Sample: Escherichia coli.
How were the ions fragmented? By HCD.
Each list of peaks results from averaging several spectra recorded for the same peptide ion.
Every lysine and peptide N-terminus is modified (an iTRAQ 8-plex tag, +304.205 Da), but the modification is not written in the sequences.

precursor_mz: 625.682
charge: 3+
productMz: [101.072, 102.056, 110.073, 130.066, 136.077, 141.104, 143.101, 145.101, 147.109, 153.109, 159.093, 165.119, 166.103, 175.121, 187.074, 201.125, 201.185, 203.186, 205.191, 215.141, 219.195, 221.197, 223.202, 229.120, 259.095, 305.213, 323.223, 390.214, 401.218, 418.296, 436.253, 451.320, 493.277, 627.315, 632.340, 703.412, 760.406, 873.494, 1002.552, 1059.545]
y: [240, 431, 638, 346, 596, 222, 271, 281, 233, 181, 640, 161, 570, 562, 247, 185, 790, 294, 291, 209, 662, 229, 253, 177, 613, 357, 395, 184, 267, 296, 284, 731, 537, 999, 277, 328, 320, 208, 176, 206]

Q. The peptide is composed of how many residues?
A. Residues: 14.

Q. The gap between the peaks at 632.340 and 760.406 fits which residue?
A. Measured gap 128.066 versus residue mass 128.059: a match to glutamine (Q).

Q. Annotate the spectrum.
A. 175.121 y1 +R; 390.214 y3 +SQ; 632.340 y5 +EL; 760.406 y6 +Q; 1059.545 y9 +GEL; 436.253 b1 +M; 493.277 b2 +G; 703.412 b4 +PI; 873.494 b6 +LG; 1002.552 b7 +E; 101.072 Q immonium; 102.056 E immonium; 305.213 intact tag

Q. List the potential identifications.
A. MGPILGELQELSQR
Posterior probability: 99%
Next best: none in contention